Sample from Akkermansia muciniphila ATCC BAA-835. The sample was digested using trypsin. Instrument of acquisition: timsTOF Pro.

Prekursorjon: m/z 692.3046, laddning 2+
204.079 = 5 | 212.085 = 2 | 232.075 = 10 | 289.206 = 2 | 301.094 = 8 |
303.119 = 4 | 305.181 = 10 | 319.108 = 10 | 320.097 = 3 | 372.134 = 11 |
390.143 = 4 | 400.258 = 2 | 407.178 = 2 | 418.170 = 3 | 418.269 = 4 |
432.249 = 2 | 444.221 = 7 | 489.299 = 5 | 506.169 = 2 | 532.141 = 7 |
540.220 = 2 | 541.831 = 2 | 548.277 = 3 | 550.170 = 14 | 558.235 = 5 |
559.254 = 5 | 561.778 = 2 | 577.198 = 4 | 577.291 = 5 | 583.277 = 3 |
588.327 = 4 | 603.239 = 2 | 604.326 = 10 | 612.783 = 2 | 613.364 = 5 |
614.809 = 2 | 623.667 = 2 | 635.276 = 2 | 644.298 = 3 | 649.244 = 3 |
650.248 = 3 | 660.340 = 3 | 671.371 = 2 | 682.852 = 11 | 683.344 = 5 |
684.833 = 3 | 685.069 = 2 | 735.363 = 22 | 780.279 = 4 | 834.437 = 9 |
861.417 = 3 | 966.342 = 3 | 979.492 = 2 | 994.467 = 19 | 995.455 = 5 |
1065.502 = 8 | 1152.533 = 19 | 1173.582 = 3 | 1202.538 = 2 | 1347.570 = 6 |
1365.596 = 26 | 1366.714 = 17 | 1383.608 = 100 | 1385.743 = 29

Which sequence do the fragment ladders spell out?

The precursor at m/z 692.3046 with charge 2+ has a neutral mass of 1382.595 Da.

y ladder from the C-terminus, baseline water + proton = 19.018:
y(n) 305.181: +286.163 = a gap (residues unknown)
y(n) 418.269: +113.088 = L/I
y(n) 489.299: +71.030 = A
y(n) 604.326: +115.027 = D
y(n) 735.363: +131.037 = M
y(n) 834.437: +99.074 = V
y(n) 994.467: +160.030 = C(+57.02)
y(n) 1065.502: +71.035 = A
y(n) 1152.533: +87.031 = S
Difference between MH+ and the last y ion: 231.07 = a gap that fits A + C(+57.02) (order open)

b series, N-terminal residue first, counted from a proton (1.007):
b2 232.075: +231.068 = a gap that fits A + C(+57.02) (order open)
b3 319.108: +87.033 = S
b4 390.143: +71.035 = A
b5 550.170: +160.027 = C(+57.02)
b6 649.244: +99.074 = V
b7 780.279: +131.035 = M
b(n) 966.342: +186.063 = a gap that fits W, or A + D, or E + G (order open)

These singly charged ions give only part of the sequence: [231.068]SAC[Carbamidomethyl]VMDAL[286.163]. I and L are not distinguished.

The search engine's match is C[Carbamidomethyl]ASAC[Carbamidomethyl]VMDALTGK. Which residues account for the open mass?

Gap 231.068 -> C[Carbamidomethyl]A (231.068)
Gap 286.163 -> TGK (286.164)
Total: 1382.599 Da calculated, 1382.595 Da from the precursor.

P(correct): 0.99
Labelled peaks:
ion	m/z
y3 +TGK	305.181
y4 +L	418.269
y5 +A	489.299
y6 +D	604.326
y7 +M	735.363
y8 +V	834.437
y9 +C[Carbamidomethyl]	994.467
y10 +A	1065.502
y11 +S	1152.533
b2 +C[Carbamidomethyl]A	232.075
b3 +S	319.108
b4 +A	390.143
b5 +C[Carbamidomethyl]	550.170
b6 +V	649.244
b7 +M	780.279
b9 +DA	966.342
y4-H2O	400.258
b3-H2O	301.094
b4-H2O	372.134
a2	204.079
precursor	1383.608
internal SAC[Carbamidomethyl]V	418.170
internal C[Carbamidomethyl]VMD	506.169